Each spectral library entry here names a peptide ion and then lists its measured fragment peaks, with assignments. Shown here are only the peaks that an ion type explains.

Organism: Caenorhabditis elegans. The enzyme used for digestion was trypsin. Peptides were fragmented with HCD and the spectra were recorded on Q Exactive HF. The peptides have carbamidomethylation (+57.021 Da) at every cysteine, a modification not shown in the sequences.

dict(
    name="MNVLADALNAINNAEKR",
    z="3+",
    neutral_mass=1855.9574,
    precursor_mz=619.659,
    mz=[157.1338,175.1192,185.1283,185.1651,186.1241,187.0728,213.1596,214.1182,218.0955,228.1323,229.0643,246.0907,258.1089,299.1721,300.1328,303.2153,327.2032,345.1606,371.1920,432.2541,458.2483,503.2926,515.2769,571.8198,607.3356,617.3397,664.8496,665.3519,691.8582,700.3638,714.3502,731.3795,756.9088,844.4688,915.5034,1012.5195,1029.5452,1142.6239,1399.7247],
    y=[52,121,31,120,121,53,44,54,32,29,135,999,154,60,72,105,47,237,110,36,40,35,46,38,112,39,52,58,32,239,51,369,200,256,226,56,341,136,46],
    assignment=["LA-CO internal","y1","LA internal","VL-CO internal","NV-CO internal","AD internal","VL internal","NV internal","a2","LN internal","b2-NH3","b2","ADA internal","ALN internal","NNA internal","y2","NVL internal","b3","LADA internal","y3","b4","y4","y9++","y10++","y11++","y5","y12++","y12++ isotope","y13-NH3++","y13++","y6-NH3","y6","y14++","y7","y8","y9-NH3","y9","y10","y13"]
)
Certainty: 99%

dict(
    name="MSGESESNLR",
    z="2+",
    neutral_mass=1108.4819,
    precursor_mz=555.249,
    mz=[86.0966,104.0529,175.1197,191.0858,219.0804,258.0902,489.2772,705.3517,891.4177,978.4445],
    y=[114,999,133,515,328,96,273,702,581,644],
    assignment=["immonium L/I","immonium M","y1","a2","b2","b3-H2O","y4","y6","y8","y9"]
)
Certainty: 99%

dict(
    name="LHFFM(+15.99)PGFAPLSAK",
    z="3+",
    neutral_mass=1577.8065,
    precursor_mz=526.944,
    mz=[110.0714,120.0806,129.1021,130.0862,147.1133,251.1488,287.1725,305.1826,398.2188,515.3177,545.2878,586.3525,692.3204],
    y=[131,999,153,222,172,271,146,255,277,649,564,219,290],
    assignment=["immonium H","immonium F","y1-H2O","y1-NH3","y1","b2","y3-H2O","y3","b3","y5","b4","y6","b5"]
)
Certainty: 99%

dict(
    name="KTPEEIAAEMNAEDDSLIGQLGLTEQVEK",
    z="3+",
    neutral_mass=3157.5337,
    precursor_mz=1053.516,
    mz=[227.1022,276.1572,299.1706,356.1447,375.2232,458.2233,469.2289,503.2814,632.3258,698.3737,733.3685,769.4089,822.8635,840.4391,846.4582,857.3711,866.3632,903.4782,969.4934,1016.5624,1100.5314,1127.5970,1144.6195,1201.6429,1314.7283,1844.8140],
    y=[46,46,78,176,77,50,59,222,165,171,283,159,64,53,54,55,56,999,177,303,155,79,76,972,289,61],
    assignment=["PE internal","y2","IGQ internal","PEE internal","y3","TEQV internal","PEEI internal","y4","y5","b6","y6","b7","b15++","b8","y7","b16-H2O++","b16++","y8","b9","y9","b10","y10-NH3","y10","y11","y12","b17"]
)
Certainty: 99%